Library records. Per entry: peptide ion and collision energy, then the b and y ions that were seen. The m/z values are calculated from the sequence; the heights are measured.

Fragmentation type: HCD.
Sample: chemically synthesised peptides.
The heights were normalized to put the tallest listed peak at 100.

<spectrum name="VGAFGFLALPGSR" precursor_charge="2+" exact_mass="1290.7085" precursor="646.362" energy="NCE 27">
<masses>1192.6473 1135.6259 1064.5887 1030.5720 917.5203 876.4978 860.4988 763.4138 713.4304 692.3766 600.3464 596.8273 579.2925 568.3166 532.7980 529.3093 432.2242 416.2252 375.2027 319.1725 262.1510 228.1343 175.1190 157.0972</masses>
<heights>7 3 22 1 89 9 37 10 82 9 97 1 14 2 5 47 11 100 10 3 1 36 2 16</heights>
<assignment>"y12" "y11" "y10" "b11" "y9" "b9" "y8" "b8" "y7" "b7" "y6" "y12^2" "b6" "y11^2" "y10^2" "y5" "b5" "y4" "b4" "y3" "y2" "b3" "y1" "b2"</assignment>
</spectrum>

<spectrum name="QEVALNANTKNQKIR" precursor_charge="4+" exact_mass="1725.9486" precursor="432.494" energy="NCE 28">
<masses>1001.5851 887.5421 786.4944 735.4310 685.8968 658.3995 655.3409 650.3782 593.8362 544.3566 541.2980 536.8147 535.2855 501.2962 490.6231 457.6003 444.2747 433.9212 416.2980 396.2266 393.7509 358.2122 357.1768 334.5332 329.7034 296.5189 288.2030 258.1085 175.1190</masses>
<heights>1 2 3 1 23 13 3 30 100 3 7 66 1 50 12 43 33 33 5 19 9 10 5 2 2 1 8 6 7</heights>
<assignment>"y8" "y7" "y6" "y13^2" "y12^2" "y5" "b6" "y11^2" "y10^2" "y4" "b5" "y9^2" "b10^2" "y8^2" "y13^3" "y12^3" "y7^2" "y11^3" "y3" "y10^3" "y6^2" "y9^3" "b3" "y8^3" "y5^2" "y7^3" "y2" "b2" "y1"</assignment>
</spectrum>

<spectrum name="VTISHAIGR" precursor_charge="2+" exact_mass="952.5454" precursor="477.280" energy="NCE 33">
<masses>854.4843 779.4410 753.4366 722.4196 640.3525 609.3355 553.3205 538.2984 427.7458 416.2616 401.2395 390.2242 377.2219 345.2245 320.6799 314.2074 277.1639 232.1404 201.1234 175.1190</masses>
<heights>15 1 50 1 100 3 42 2 56 46 3 1 38 14 55 1 35 10 41 6</heights>
<assignment>"y8" "b8" "y7" "b7" "y6" "b6" "y5" "b5" "y8^2" "y4" "b4" "b8^2" "y7^2" "y3" "y6^2" "b3" "y5^2" "y2" "b2" "y1"</assignment>
</spectrum>

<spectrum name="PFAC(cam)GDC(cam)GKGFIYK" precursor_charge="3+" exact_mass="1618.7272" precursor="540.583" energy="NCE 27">
<masses>1304.5762 1197.4816 1144.5455 1087.5240 972.4971 865.2968 812.4665 808.2753 761.8445 755.4450 737.3181 688.3103 655.7864 652.7917 648.2446 627.3501 599.2444 572.7764 570.3286 544.2657 525.7102 486.7522 476.1962 423.2602 406.7369 316.1656 310.1761 245.1284 147.1128</masses>
<heights>1 1 7 2 4 1 4 1 64 1 2 100 3 33 9 9 7 9 1 1 2 18 3 3 1 7 16 19 13</heights>
<assignment>"y11" "b11" "y10" "y9" "y8" "b8" "y7" "b7" "y13^2" "y6" "b13^2" "y12^2" "b12^2" "y11^2" "b6" "y5" "b11^2" "y10^2" "y4" "y9^2" "b10^2" "y8^2" "b4" "y3" "y7^2" "b3" "y2" "b2" "y1"</assignment>
</spectrum>

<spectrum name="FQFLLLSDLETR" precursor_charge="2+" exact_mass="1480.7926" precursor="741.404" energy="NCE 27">
<masses>1206.6729 1059.6045 946.5204 833.4363 720.3522 649.3708 633.3203 536.2867 518.2933 423.2027 276.1666 276.1343</masses>
<heights>75 45 77 93 71 24 15 34 13 51 12 100</heights>
<assignment>"y10" "y9" "y8" "y7" "y6" "b5" "y5" "b4" "y4" "b3" "y2" "b2"</assignment>
</spectrum>

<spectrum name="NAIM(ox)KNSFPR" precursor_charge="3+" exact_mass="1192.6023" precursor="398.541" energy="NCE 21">
<masses>895.4454 775.3767 748.4100 688.3447 620.3151 574.3018 540.2869 510.2526 506.2722 504.7684 448.2263 446.2068 419.2401 388.1920 374.7086 344.6760 299.1714 272.1717 253.6397 210.1237 186.0873 175.1190 136.5895</masses>
<heights>1 1 8 1 8 1 28 4 12 100 43 1 8 2 5 1 4 30 1 1 18 1 1</heights>
<assignment>"y7" "b7" "y6" "b6" "y5" "b5" "y9^2" "b9^2" "y4" "y8^2" "y7^2" "b4" "y3" "b7^2" "y6^2" "b6^2" "b3" "y2" "y4^2" "y3^2" "b2" "y1" "y2^2"</assignment>
</spectrum>

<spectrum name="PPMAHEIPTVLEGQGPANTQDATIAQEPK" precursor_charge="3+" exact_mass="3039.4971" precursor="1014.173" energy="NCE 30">
<masses>1557.7729 1540.7601 1500.7516 1483.7388 1386.6859 1372.6930 1315.6715 1315.6488 1201.6060 1186.6289 1100.5582 1084.5452 1073.5448 974.4764 972.4996 857.4727 786.4356 779.3901 776.3760 770.8837 750.8794 742.3730 686.8501 685.3879 663.2919 658.3394 658.3281 593.8181 572.3038 537.2761 534.2493 501.2667 487.7419 397.1904 388.6916 373.2082 244.1656 147.1128</masses>
<heights>10 12 14 13 3 9 33 33 24 20 21 5 41 18 27 27 18 13 100 19 3 23 6 15 39 10 10 11 54 21 14 17 15 7 3 12 59 6</heights>
<assignment>"b15" "y15" "b14" "y14" "y13" "b13" "b12" "y12" "y11" "b11" "y10" "y21^2" "b10" "b9" "y9" "y8" "y7" "b15^2" "b7" "y15^2" "b14^2" "y14^2" "b13^2" "y6" "b6" "b12^2" "y12^2" "b11^2" "y5" "b10^2" "b5" "y4" "b9^2" "b4" "b7^2" "y3" "y2" "y1"</assignment>
</spectrum>

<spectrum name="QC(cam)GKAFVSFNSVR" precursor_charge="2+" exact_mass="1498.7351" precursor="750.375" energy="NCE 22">
<masses>1211.6531 1026.5367 955.4996 808.4312 791.3868 709.3628 692.3185 686.3455 622.3307 545.2501 289.0965 175.1190</masses>
<heights>40 100 69 59 24 82 15 36 22 17 41 21</heights>
<assignment>"y11" "y9" "y8" "y7" "b7" "y6" "b6" "y12^2" "y5" "b5" "b2" "y1"</assignment>
</spectrum>

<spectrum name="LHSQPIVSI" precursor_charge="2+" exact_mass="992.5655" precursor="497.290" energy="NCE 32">
<masses>862.4781 775.4461 676.3777 563.2936 528.3392 466.2408 431.7427 388.2267 338.6925 338.1823 318.2024 282.1505 251.1503 233.6241 219.1339 132.1019 110.0706</masses>
<heights>4 22 39 20 2 64 3 2 7 8 6 9 28 1 100 35 4</heights>
<assignment>"b8" "b7" "b6" "b5" "y5" "b4" "b8^2" "b7^2" "b6^2" "b3" "y3" "b5^2" "b2" "b4^2" "y2" "y1" "immonium H"</assignment>
</spectrum>

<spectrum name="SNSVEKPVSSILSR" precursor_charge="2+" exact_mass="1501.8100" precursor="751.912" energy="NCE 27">
<masses>1301.7423 1241.6736 1214.7103 1128.5895 1115.6418 986.5993 928.4734 858.5043 761.4516 742.3730 708.3963 662.3832 651.3748 645.3203 607.8588 575.3511 558.3246 517.2253 493.8033 488.3191 429.7558 388.1827 375.2350 289.1143 262.1510 202.0822 175.1190</masses>
<heights>2 1 2 1 19 17 1 100 2 5 3 6 13 3 7 2 4 13 7 1 1 8 2 14 2 8 3</heights>
<assignment>"y12" "b12" "y11" "b11" "y10" "y9" "b9" "y8" "y7" "b7" "y13^2" "y6" "y12^2" "b6" "y11^2" "y5" "y10^2" "b5" "y9^2" "y4" "y8^2" "b4" "y3" "b3" "y2" "b2" "y1"</assignment>
</spectrum>